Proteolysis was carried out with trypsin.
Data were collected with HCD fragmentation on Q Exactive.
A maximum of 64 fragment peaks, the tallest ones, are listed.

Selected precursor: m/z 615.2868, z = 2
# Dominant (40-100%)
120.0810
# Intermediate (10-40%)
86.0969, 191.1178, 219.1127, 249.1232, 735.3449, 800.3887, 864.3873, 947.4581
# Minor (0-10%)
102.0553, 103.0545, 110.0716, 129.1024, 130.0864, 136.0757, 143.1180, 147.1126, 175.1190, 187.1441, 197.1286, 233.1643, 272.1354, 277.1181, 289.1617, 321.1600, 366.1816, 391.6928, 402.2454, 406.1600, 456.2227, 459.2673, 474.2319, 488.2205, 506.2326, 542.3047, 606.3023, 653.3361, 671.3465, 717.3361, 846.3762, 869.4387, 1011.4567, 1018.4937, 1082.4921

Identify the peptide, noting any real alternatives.
FAFEEM(ox)GLNR
Confidence: very strong

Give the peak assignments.
immonium L/I 86.0969, immonium E 102.0553, immonium F 120.0810, y1+ 175.1190, a2+ 191.1178, b2+ 219.1127, internal FE-CO 249.1232, y2-NH3+ 272.1354, internal FE 277.1181, y2+ 289.1617, b3+ 366.1816, y3+ 402.2454, internal FEE 406.1600, y4+ 459.2673, y8-CH4SO++ 474.2319, y8++ 506.2326, y5-CH4SO+ 542.3047, y5+ 606.3023, y6-CH4SO+ 671.3465, y6-H2O+ 717.3361, y6+ 735.3449, y7-CH4SO+ 800.3887, y7-H2O+ 846.3762, y7+ 864.3873, y8-CH4SO+ 947.4581, y8+ 1011.4567, y9-CH4SO+ 1018.4937, y9+ 1082.4921

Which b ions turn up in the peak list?
b2 and b3.

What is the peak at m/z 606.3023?
That's y5+ at m/z 606.3023, in other words the last 5 residues (MGLNR), charge 1+.

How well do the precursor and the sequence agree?
We calculate m/z 615.2846, so the error is +3.6 ppm.